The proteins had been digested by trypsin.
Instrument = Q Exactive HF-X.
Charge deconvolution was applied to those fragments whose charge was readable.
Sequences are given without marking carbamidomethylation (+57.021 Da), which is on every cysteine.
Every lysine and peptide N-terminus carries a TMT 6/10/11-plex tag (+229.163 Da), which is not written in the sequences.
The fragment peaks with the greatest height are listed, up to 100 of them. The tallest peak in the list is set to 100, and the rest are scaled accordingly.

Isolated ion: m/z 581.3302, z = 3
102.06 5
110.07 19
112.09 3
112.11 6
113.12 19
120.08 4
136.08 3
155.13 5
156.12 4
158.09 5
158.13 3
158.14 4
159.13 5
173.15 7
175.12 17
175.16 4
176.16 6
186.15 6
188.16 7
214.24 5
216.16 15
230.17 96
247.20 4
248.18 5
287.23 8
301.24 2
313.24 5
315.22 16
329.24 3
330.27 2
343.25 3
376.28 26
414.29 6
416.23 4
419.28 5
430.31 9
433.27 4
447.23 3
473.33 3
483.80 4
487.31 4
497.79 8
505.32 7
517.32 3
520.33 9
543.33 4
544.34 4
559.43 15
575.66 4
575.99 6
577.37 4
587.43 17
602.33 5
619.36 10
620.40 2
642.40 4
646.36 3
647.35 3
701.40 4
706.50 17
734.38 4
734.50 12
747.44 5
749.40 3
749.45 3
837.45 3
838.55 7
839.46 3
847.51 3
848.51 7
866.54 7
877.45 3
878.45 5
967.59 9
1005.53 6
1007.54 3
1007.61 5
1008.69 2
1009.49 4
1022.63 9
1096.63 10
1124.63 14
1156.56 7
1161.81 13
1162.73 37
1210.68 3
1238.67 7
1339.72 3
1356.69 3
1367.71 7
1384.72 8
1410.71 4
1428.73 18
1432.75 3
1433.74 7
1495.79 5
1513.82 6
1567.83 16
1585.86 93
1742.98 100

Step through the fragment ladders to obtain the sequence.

The precursor is at m/z 581.3302, its charge is 3+, and its neutral mass is 1740.969 Da.

The y series is read from the C-terminus and starts from water plus a proton (19.018):
y1 376.28: +357.26 = K(+229.16)
y2 505.32: +129.04 = E
y3 619.36: +114.04 = N
y5 877.45: +258.09 = possibly E + E
Spacing between the final y ion and MH+: 864.53 = a gap, left open

From a start of one proton (1.007), the b ions read from the N-terminal end:
b1 587.43: +586.42 = K(+229.16) with the terminal +229.16
b2 734.50: +147.07 = F

The complement of y 877.45 lies 131.03 from b 734.50: M

Result: KFM<gap 258.09>NEK, incomplete where a mass is shown.

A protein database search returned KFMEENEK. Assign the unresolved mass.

The gap of 258.09 is EE, calculated 258.085.
Calculated mass 1740.969 Da; observed 1740.969 Da.

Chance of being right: 0.99
Assigned peaks: 102.06 imm E; 120.08 imm F; 230.17 cleaved tag; 376.28 y_1; 433.27 b_3++; 487.31 y_2-H2O; 497.79 b_4++; 505.32 y_2; 559.43 a_1; 587.43 b_1; 602.33 y_3-NH3; 619.36 y_3; 706.50 a_2; 734.50 b_2; 848.51 b_3-NH3; 877.45 y_5